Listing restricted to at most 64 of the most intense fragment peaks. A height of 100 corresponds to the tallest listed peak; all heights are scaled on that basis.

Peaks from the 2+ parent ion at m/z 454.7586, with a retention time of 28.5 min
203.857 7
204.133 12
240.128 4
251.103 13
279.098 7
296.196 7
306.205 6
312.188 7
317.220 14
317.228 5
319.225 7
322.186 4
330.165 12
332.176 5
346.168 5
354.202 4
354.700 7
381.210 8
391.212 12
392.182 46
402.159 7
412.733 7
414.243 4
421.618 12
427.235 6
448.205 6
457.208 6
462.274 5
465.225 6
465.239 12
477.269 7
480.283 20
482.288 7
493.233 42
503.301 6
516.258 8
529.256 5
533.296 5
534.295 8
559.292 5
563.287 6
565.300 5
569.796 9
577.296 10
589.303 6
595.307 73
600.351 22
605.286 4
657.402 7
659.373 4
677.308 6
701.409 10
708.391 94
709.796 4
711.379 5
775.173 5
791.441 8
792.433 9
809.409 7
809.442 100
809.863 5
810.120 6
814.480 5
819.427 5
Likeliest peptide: VTIDYLGK (99%)
Monoisotopic mass: 907.5015 Da; Error: +1.3 ppm; Bond coverage: 6 of 7; Organism: Brucella abortus; Precursor neutral mass: 907.503 Da; Order not shown by the fragments: G7-K8
Matched peaks: y2 at 204.133, y3 at 317.220, y4 at 480.283, y5 at 595.307, y6 at 708.391, y6++ at 354.700, y7 at 809.442, y4-H2O at 462.274, y5-H2O at 577.296, y7-H2O at 791.441, b3-H2O at 296.196, internal-DY-CO at 251.103, internal-DY at 279.098, internal-TID at 330.165, internal-IDY at 392.182

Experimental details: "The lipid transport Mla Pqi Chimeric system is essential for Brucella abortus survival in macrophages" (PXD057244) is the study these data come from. Sample from Brucella abortus. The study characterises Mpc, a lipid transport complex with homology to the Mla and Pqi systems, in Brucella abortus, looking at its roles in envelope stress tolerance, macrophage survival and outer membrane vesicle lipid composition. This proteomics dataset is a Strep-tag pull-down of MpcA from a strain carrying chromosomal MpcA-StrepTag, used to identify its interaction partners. Sample details: material: cell lysate; extract: Strep-tag affinity pull-down of MpcA (MagStrep XT beads). Proteins were cut into peptides with trypsin. Instrument | timsTOF Pro.